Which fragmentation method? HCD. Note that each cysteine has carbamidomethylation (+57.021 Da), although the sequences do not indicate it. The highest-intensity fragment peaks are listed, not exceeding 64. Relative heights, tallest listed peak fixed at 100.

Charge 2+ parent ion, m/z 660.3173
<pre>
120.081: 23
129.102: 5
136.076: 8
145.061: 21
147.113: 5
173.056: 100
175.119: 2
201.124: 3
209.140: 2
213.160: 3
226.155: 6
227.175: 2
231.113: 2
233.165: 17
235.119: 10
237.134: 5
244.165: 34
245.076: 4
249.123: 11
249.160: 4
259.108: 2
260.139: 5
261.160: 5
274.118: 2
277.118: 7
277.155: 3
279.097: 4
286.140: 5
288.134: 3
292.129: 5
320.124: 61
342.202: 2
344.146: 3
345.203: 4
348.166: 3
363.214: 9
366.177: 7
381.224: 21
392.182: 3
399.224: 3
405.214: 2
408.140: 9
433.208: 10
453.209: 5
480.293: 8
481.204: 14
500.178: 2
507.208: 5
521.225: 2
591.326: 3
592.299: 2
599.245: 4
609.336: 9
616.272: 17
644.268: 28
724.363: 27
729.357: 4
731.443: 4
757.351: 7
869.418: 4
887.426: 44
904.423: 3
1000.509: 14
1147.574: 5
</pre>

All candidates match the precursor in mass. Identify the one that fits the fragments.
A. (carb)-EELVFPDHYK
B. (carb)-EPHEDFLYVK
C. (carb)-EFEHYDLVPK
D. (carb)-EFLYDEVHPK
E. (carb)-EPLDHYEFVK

Selected: D, (carb)-EFLYDEVHPK.

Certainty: 99%
Ion assignments: y1 = 147.11 | y2 = 244.17 | y3 = 381.22 | y4 = 480.29 | y5 = 609.34 | y6 = 724.36 | y7 = 887.43 | y8 = 1000.51 | y9 = 1147.57 | b1 = 173.06 | b2 = 320.12 | b3 = 433.21 | y1-H2O = 129.10 | y2-H2O = 226.16 | y3-H2O = 363.21 | y5-H2O = 591.33 | y7-H2O = 869.42 | a1 = 145.06 | a2 = 292.13 | a3 = 405.21 | VH-CO internal = 209.14 | FL-CO internal = 233.17 | HP internal = 235.12 | VH internal = 237.13 | DE internal = 245.08 | LY-CO internal = 249.16 | FL internal = 261.16 | LY internal = 277.16 | YD internal = 279.10 | DEV internal = 344.15 | EVH-H2O internal = 348.17 | EVH internal = 366.18 | LYD internal = 392.18 | YDE internal = 408.14 | DEVH internal = 481.20 | YDEV internal = 507.21 | LYDE internal = 521.23 | imm F = 120.08 | imm Y = 136.08